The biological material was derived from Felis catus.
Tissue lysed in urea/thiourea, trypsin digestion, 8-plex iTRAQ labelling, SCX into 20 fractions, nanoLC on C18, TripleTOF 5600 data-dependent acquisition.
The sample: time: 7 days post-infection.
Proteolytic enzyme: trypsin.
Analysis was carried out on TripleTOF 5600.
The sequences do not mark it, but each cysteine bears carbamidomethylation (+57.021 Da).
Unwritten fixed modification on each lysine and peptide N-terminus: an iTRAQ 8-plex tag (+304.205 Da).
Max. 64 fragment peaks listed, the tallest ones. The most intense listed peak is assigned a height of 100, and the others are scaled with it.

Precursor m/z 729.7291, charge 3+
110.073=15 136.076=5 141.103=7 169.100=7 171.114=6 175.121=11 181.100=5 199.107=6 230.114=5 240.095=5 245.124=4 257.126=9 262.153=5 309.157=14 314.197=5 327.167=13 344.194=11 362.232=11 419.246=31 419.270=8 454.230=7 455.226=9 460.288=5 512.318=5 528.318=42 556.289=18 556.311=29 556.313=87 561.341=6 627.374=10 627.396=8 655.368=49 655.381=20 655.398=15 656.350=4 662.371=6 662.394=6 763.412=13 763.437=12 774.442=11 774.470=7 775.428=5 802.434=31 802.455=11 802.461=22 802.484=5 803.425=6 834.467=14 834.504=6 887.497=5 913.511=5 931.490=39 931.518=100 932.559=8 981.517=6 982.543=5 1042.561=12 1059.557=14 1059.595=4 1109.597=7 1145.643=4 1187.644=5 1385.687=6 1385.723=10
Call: GGHVFPTQQPATTTVVSR - 0.99
Mods: only the fixed ones | Formula: C89[13C]7H155N28[15N]O29 | Precursor error: -4.4 ppm | Intensity explained: 59% | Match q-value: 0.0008 | Precursor neutral mass: 2186.165 Da | Order not shown by the fragments: G2-H3, P6-T7
Ion assignments: 175.121 = y1 +R | 262.153 = y2 +S | 460.288 = y4 +VV | 561.341 = y5 +T | 662.394 = y6 +T | 763.437 = y7 +T | 834.467 = y8 +A | 931.518 = y9 +P | 1059.595 = y10 +Q | 1187.644 = y11 +Q | 1385.723 = y13 +PT | 362.232 = b1 +G | 556.313 = b3 +GH | 655.381 = b4 +V | 802.455 = b5 +F | 763.412 = b12^2+ | 245.124 = y2-NH3 | 344.194 = y3-NH3 | 913.511 = y9-H2O | 1042.561 = y10-NH3 | 982.543 = b7-H2O | 556.289 = b8-NH3^2+ | 528.318 = a3 | 627.396 = a4 | 141.103 = internal PA-CO | 169.100 = internal PA | 171.114 = internal PT-CO | 181.100 = internal PT-H2O | 199.107 = internal PT | 230.114 = internal TQ | 257.126 = internal QQ | 309.157 = internal PTQ-H2O | 327.167 = internal PTQ | 455.226 = internal PTQQ | 110.073 = imm. H